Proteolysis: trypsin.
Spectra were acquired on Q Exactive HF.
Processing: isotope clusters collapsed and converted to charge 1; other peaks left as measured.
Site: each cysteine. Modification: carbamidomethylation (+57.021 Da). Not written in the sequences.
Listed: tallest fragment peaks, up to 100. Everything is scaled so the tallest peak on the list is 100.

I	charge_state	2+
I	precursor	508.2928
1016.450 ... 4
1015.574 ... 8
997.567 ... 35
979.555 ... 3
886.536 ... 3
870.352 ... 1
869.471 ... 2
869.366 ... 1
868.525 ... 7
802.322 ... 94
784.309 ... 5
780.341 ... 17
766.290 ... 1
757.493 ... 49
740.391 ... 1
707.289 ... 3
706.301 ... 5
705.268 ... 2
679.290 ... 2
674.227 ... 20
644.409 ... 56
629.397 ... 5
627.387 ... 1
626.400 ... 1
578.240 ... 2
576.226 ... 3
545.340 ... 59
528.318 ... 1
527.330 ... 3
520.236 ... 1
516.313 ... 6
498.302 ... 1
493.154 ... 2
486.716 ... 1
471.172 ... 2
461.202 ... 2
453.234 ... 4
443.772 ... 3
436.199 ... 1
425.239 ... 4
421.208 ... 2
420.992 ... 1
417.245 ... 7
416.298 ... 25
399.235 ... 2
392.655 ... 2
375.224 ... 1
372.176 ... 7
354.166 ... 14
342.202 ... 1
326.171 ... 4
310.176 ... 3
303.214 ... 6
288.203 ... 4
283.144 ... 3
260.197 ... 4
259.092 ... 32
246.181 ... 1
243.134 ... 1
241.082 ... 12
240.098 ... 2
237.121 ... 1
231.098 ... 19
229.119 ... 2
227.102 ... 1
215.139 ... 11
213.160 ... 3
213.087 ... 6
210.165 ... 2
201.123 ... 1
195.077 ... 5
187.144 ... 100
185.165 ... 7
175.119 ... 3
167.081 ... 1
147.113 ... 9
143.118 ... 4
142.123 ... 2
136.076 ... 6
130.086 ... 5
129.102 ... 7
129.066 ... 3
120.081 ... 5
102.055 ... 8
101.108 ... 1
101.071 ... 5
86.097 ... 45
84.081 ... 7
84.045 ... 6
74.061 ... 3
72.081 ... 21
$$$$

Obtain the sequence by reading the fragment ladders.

Precursor m/z = 508.2928, charge = 2+, neutral mass = 1014.571 Da.

Reading the y ions from the C-terminus, with water plus a proton (19.018) as the start:
y1 147.113: +128.095 = K
y2 303.214: +156.101 = R
y3 416.298: +113.084 = L/I
y4 545.340: +129.042 = E
y5 644.409: +99.069 = V
y6 757.493: +113.084 = L/I
y7 886.536: +129.043 = E
Difference between MH+ and the last y ion: 129.04 = E

b series, reading in from the N-terminus, initial value a proton (1.007):
b2 259.092: +258.085 = a gap consistent with E + E
b3 372.176: +113.084 = L/I
b? 869.471: +497.295 = an unassigned stretch
From the final b ion to the full peptide (MH+, water subtracted): 128.10 = K

Assigned peptide EELVEIRK, theoretical mass 1014.571 Da. The steps do not tell L from I, so the letters chosen there are not shown by the ladders.

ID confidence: 99%
Assigned peaks: 545.340 y4, 644.409 y5, 757.493 y6, 86.097 imm. L/I, 259.092 b2, 416.298 y3, 72.081 imm. V, 231.098 a2, 354.166 b3-H2O, 241.082 b2-H2O, 215.139 internal-EL-CO, 147.113 y1, 1015.574 parent, 102.055 a1, 129.102 y1-H2O, 84.081 imm. K-NH3, 372.176 b3, 868.525 y7-H2O, 185.165 internal-LV-CO, 303.214 y2, 84.045 imm. E-H2O, 130.086 y1-NH3, 453.234 b4-H2O, 527.330 y4-H2O, 213.160 internal-LV, 443.772 y7(2+), 886.536 y7, 399.235 internal-EIR, 229.119 internal-VE, 869.471 b7, 528.318 y4-NH3, 342.202 internal-ELV, 498.302 internal-VEIR, 101.108 imm. K, 201.123 internal-VE-CO, 243.134 internal-EL, 627.387 y5-NH3, 626.400 y5-H2O